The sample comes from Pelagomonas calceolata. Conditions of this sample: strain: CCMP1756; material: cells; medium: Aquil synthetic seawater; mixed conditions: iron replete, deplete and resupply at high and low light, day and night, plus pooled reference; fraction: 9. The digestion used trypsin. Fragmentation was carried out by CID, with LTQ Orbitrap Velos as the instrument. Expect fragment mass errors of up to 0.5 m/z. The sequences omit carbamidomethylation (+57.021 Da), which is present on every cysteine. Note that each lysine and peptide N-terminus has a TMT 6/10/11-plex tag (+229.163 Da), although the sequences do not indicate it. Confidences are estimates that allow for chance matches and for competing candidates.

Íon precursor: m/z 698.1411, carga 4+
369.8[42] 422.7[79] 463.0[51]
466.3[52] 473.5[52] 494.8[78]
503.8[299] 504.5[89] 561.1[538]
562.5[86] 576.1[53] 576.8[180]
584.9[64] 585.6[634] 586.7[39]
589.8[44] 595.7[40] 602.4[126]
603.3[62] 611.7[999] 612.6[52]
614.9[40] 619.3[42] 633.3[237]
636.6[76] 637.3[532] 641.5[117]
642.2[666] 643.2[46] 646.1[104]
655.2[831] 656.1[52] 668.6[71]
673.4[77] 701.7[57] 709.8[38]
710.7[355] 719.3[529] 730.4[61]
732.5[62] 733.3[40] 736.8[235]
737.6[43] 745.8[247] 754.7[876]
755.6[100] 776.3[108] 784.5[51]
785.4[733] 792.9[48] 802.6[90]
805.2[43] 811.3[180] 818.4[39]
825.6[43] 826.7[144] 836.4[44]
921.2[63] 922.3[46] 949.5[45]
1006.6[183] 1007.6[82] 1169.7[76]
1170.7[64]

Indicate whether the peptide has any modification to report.
Yes, it has oxidation on M3.

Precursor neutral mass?
2788.535 Da, obtained as 4 × (m/z − 1.00728).

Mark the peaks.
561.1 = y9²⁺, 585.6 = b9²⁺, 611.7 = y10²⁺, 646.1 = y11-H2O²⁺ or y17-H2O³⁺, 655.2 = y11²⁺, 719.3 = y12²⁺, 754.7 = y13²⁺, 785.4 = b13²⁺, 811.3 = y14²⁺, 818.4 = b6-H2O, 825.6 = y6, 826.7 = b14-H2O²⁺, 836.4 = b6, 921.2 = y16²⁺, 949.5 = b7, 1006.6 = b8, 1007.6 = b8 13C, 1169.7 = b9, 1170.7 = b9 13C

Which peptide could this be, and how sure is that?
VAM(+15.99)AAFLGYLAQSTPVVSGPHAK
Confidence: very strong, 99%